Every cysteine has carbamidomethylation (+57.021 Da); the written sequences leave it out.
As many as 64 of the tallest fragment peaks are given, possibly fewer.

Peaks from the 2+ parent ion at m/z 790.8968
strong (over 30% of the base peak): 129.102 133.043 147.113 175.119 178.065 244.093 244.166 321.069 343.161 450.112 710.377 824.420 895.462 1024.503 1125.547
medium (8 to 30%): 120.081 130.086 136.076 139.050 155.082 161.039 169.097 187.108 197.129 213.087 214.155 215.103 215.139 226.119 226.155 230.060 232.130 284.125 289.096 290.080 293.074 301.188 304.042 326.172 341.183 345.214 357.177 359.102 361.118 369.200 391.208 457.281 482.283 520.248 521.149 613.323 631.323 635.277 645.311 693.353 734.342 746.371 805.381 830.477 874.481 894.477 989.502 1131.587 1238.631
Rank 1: VDQLTEANPMLGHR
Chance of being right: 0.99
Competing matches: none in contention
Mods: none | Monoisotopic mass: 1579.7777 Da | Precursor error: +0.9 ppm | Explained intensity: 33% | Protein: Pyruvate, phosphate dikinase (ppdK, Q73MK7)
Ions assigned: y(1) at 175.119, a(2) at 187.108, b(2) at 215.103, b(3) at 343.161, int DQL at 357.177, y(3) at 369.200, y(4) at 482.283, y(5) at 613.323, y(6)-NH3 at 693.353, y(6) at 710.377, y(7) at 824.420, y(8) at 895.462, y(9) at 1024.503, y(10) at 1125.547, y(11) at 1238.631

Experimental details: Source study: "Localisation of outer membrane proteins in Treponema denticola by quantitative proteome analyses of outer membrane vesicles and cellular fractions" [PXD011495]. Sampled organism(s): Treponema denticola ATCC 35405. Experimental condition: strain: ATCC 35405. The sample was digested using trypsin. Fragment spectra were generated by HCD and measured on Q Exactive.